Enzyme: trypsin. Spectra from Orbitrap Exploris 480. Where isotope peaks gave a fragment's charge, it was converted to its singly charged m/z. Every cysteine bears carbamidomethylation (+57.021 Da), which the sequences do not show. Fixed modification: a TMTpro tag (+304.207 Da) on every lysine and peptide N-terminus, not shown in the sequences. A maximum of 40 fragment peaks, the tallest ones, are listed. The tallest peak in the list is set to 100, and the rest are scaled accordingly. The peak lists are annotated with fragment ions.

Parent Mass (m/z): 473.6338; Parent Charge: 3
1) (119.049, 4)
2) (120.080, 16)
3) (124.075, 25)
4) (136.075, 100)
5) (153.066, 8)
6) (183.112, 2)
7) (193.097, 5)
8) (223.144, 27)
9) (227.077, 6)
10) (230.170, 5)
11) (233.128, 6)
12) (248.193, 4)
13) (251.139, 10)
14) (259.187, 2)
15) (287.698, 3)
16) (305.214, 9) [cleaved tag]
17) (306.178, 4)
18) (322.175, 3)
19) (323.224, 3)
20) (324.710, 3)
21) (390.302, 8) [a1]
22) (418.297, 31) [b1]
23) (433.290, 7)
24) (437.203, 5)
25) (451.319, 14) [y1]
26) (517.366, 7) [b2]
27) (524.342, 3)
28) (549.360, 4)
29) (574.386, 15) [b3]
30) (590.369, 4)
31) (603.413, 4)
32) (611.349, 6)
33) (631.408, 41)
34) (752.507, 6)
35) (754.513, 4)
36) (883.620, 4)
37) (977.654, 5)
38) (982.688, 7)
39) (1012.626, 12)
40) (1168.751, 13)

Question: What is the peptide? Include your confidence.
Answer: LVGSGLHK - fairly confident

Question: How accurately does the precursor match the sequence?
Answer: theoretical_mz=473.6374; error=-7.5 ppm.

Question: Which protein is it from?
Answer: Elastin microfibril interfacer 1 (Emilin1, A0A8I6AGS7), residues 561 to 568; number of other genes with the same peptide: 1.

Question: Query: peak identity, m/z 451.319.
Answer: The peak at m/z 451.319 is y1: the last residue (K), charge 1+.